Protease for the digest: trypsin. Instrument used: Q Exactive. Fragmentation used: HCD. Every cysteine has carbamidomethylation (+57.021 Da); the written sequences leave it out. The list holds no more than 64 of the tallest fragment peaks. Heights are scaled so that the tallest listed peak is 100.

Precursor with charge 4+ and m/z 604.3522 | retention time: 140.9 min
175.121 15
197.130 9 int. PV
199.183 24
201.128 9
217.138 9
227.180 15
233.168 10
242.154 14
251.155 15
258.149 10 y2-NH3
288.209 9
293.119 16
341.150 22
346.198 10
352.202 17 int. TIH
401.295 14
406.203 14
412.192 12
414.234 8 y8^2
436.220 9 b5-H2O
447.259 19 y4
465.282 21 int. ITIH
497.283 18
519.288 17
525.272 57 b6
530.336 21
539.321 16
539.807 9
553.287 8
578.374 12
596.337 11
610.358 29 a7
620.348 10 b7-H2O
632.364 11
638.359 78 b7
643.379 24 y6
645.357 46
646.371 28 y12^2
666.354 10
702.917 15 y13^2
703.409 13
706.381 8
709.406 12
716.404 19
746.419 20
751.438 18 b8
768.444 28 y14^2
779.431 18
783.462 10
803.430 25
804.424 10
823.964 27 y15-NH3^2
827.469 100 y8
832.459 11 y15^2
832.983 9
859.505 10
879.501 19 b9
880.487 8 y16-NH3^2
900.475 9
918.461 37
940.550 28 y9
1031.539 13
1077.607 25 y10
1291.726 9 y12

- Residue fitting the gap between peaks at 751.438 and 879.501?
  The spacing of 128.063 matches glutamine (Q), whose residue mass is 128.059.

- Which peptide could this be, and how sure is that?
  1. LPAGDALLQMITIHLPSPVTAQK: 99%